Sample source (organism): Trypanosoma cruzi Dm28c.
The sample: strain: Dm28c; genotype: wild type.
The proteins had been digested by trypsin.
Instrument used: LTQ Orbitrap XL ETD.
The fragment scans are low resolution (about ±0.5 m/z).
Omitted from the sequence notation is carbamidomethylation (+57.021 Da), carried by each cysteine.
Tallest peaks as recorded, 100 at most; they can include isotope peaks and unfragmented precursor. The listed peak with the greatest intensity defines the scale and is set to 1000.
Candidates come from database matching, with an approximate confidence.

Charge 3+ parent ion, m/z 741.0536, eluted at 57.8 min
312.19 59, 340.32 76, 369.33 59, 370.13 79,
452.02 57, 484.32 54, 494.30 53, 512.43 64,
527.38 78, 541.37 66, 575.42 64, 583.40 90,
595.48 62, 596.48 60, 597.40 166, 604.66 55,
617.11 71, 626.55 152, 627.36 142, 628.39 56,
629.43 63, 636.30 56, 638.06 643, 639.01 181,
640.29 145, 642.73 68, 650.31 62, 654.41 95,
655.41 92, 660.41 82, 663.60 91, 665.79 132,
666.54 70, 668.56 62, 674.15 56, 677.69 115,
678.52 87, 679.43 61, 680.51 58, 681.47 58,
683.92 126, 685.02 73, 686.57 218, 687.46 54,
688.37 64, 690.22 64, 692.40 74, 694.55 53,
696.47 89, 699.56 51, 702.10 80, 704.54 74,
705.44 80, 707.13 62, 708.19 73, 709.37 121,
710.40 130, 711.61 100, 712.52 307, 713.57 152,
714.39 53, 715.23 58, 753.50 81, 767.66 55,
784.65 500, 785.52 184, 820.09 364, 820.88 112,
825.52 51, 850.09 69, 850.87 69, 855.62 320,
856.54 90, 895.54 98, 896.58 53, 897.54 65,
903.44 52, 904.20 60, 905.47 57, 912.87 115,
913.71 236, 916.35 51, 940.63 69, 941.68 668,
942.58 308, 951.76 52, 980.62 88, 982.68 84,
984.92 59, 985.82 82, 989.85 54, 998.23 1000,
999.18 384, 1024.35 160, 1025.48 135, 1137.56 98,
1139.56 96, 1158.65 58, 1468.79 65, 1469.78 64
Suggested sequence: LILGDAAVPPHLEQCLSTMR (0.99)
Mods: only the fixed ones | Elemental formula: C96H161N27O29S2 | Mass error: -0.2 ppm | Matched intensity: 41% | Bonds covered: 11 of 19 | From protein: peptidylprolyl isomerase (TCDM_09867, V5AP12) | Protein positions: 259-278
Fragment annotation:
| m/z | ion |
|---|---|
| 312.19 | a3+ |
| 340.32 | b3+ |
| 512.43 | b5+ |
| 583.40 | b6+ |
| 638.06 | y10++ |
| 654.41 | b7+ |
| 665.79 | y18+++ |
| 686.57 | y11++ |
| 753.50 | b8+ |
| 784.65 | y13++ |
| 820.09 | y14++ |
| 855.62 | y15++ |
| 895.54 | y7+ |
| 896.58 | y7+ isotope |
| 912.87 | y16++ |
| 941.68 | y17++ |
| 998.23 | y18++ |
| 1024.35 | y8+ or b19++ |
| 1137.56 | y9+ |
| 1468.79 | y12+ |
| 1469.78 | y12+ isotope |